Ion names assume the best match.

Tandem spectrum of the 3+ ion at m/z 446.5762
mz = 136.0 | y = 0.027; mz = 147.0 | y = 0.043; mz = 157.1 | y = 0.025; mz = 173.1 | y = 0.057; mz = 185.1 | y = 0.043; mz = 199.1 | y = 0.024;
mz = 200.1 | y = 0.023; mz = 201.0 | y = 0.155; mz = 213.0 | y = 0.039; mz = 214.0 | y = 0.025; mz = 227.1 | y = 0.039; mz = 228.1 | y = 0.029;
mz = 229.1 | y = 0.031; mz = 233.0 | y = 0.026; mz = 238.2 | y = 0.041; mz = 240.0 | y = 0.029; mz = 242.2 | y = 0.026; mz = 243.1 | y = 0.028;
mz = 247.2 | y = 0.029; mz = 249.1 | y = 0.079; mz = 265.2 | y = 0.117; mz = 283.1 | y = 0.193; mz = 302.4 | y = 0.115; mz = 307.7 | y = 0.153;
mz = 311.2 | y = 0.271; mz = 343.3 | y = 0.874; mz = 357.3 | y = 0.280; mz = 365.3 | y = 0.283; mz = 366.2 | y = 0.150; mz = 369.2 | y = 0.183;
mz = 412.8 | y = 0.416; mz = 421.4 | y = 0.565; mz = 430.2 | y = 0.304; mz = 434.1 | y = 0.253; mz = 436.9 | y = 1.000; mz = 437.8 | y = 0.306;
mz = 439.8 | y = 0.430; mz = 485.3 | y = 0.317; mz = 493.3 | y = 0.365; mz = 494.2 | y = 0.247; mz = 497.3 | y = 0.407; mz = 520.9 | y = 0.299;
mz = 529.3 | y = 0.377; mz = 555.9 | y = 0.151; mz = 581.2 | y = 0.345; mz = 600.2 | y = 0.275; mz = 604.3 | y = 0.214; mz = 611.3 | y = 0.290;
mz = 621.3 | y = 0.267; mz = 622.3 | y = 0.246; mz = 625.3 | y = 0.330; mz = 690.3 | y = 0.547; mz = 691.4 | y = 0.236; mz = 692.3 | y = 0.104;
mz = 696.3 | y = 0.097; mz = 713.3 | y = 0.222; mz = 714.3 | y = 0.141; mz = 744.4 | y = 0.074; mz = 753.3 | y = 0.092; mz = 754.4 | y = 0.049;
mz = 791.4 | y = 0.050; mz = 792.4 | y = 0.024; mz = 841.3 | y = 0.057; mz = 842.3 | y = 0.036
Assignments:
369.2 y3
185.1 y3 2+
497.3 y4
625.3 y5
696.3 y6
529.3 b4
265.2 b4 2+
713.3 b6
357.3 b6 2+
841.3 b7
421.4 b7 2+
485.3 b8 2+
520.9 b9 2+
136.0 immonium Y
842.3 b7 isotope
What it could be:
  LYHDIAQQAFK(+4.03) (98%)
Modified residues: a SILAC label on K11 | Formula: C62H88[2H]4N16O17 | Monoisotopic mass: 1336.7077 Da | Cleavages seen: 6 of 10 | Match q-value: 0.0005 | Species: Homo sapiens

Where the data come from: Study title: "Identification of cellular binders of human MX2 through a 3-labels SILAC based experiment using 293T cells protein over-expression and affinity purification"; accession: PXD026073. Material from Homo sapiens was analysed. SILAC-labelled 293T cells transfected with tagged constructs; streptavidin affinity purification; pooled samples on SDS-PAGE, in-gel trypsin digestion; nanoLC C18 reversed phase, Orbitrap Velos Pro, data-dependent Top20 CID. The sample: strain: 293T; material: cell lysate; extract: streptavidin affinity purification. Digest: trypsin. The mass spectrometer was LTQ Orbitrap Velos. Fragment tolerance: 0.5 m/z.